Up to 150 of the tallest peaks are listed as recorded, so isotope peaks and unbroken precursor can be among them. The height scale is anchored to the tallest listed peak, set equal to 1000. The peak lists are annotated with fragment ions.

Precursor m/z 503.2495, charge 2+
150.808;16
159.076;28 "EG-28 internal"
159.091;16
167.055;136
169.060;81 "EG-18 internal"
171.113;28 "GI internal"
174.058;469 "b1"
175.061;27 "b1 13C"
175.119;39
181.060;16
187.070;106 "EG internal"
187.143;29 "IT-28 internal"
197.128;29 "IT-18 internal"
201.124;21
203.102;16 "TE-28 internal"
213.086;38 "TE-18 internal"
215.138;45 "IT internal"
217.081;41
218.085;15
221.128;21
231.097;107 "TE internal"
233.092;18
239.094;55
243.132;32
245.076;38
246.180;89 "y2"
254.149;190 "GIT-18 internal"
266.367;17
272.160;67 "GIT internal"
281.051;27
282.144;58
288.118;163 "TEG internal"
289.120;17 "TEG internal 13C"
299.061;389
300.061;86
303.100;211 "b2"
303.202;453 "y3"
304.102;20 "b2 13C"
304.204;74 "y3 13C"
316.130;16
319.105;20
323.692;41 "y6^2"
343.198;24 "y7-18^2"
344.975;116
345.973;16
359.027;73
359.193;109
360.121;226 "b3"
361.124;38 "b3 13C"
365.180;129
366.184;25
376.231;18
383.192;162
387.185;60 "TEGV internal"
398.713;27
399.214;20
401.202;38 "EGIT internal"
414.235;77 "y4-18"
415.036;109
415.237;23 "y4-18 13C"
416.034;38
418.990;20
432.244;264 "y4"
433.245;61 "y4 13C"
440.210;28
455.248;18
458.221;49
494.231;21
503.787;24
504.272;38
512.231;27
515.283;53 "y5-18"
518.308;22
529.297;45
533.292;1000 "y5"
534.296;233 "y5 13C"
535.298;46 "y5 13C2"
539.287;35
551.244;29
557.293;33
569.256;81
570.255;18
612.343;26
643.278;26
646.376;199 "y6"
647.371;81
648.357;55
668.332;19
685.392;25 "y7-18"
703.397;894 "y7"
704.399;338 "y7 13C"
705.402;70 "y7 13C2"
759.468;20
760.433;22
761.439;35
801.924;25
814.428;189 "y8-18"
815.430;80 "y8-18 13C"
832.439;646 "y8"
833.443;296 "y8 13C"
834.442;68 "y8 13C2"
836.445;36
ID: [Acetyl]-MEGITEGVK (prob. 0.99)
Modifications: acetylation on the N-terminus; Elemental formula: C42H72N10O16S; Monoisotopic mass: 1004.4848 Da; Mass error: -0.4 ppm; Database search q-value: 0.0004; Precursor neutral mass: 1004.484 Da

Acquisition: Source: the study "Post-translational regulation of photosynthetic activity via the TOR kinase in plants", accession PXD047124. Biological source: Nicotiana benthamiana. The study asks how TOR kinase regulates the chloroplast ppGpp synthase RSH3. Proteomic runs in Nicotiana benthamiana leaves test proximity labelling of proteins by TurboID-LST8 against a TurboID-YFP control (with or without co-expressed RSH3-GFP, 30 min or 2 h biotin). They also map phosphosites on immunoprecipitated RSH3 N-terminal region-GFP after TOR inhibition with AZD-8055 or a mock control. Experimental condition: material: leaf; treatment: AZD-8055 (TOR inhibitor); dose: 10 µM. Digestion of the proteins employed trypsin. Spectra from Q Exactive, fragmentation method HCD.